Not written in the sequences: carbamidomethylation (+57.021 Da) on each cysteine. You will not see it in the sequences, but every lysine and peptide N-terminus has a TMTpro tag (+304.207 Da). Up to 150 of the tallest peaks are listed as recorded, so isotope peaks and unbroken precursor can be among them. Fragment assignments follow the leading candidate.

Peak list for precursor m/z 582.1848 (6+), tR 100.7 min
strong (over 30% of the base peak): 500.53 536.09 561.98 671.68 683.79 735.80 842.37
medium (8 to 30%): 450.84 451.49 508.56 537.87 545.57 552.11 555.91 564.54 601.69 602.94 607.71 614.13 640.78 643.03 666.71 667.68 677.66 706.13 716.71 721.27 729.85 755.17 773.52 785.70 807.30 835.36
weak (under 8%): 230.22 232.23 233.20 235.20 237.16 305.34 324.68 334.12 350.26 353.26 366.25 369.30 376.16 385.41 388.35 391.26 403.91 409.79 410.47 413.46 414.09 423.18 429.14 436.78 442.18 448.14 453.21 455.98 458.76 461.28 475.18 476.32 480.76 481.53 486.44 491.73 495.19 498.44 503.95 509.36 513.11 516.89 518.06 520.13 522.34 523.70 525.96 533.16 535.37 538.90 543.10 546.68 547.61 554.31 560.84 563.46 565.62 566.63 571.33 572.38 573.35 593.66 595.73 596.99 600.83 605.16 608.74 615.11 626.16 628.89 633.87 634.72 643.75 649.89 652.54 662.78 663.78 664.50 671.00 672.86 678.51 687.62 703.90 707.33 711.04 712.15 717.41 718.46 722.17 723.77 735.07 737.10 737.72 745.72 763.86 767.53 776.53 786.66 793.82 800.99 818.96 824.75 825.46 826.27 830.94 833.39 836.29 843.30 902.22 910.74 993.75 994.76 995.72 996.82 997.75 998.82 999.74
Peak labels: 450.84 = b2++, 451.49 = y1, 500.53 = b3++, 536.09 = b4++, 545.57 = y7++, 561.98 = y12+++, 564.54 = y2, 565.62 = y2 M+1, 602.94 = b11+++, 607.71 = y13+++, 614.13 = y8++, 640.78 = y14+++, 643.03 = b6++, 671.68 = b7++, 683.79 = y15+++, 706.13 = b14+++, 716.71 = y16+++, 721.27 = b8++, 735.80 = y17+++, 755.17 = b15+++, 773.52 = y18+++, 785.70 = b9++, 807.30 = y19+++, 835.36 = b10++, 842.37 = y12++
Putative peptide: KYVATLGVEVHPLVFHTNRGPIK
Assignment confidence: very strong
Close rivals: none
Modifications: only the fixed ones | Formula: C144[13C]21H266N36[15N]6O39 | Precursor mass error: +0.1 ppm | Explained intensity: 60% | Cleavages seen: 15 of 22 | Protein: GTP-binding nuclear protein Ran (RAN, P62826) | Protein positions: 38-60 | Taxon: Homo sapiens | Order not fixed by the main ion series: K1-Y2, P12-V14, T17-P21

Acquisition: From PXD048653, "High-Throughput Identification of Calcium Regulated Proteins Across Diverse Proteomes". This sample is of Homo sapiens origin. Recorded for this sample: strain: HEK293T; material: cell lysate, soluble fraction after heating; treatment: thermal gradient 42-62 °C (PISA). Protease for the digest: trypsin. Peptides were fragmented with CID and the spectra were recorded on Orbitrap Eclipse. Fragments were measured at unit resolution, so match them within 0.5 m/z.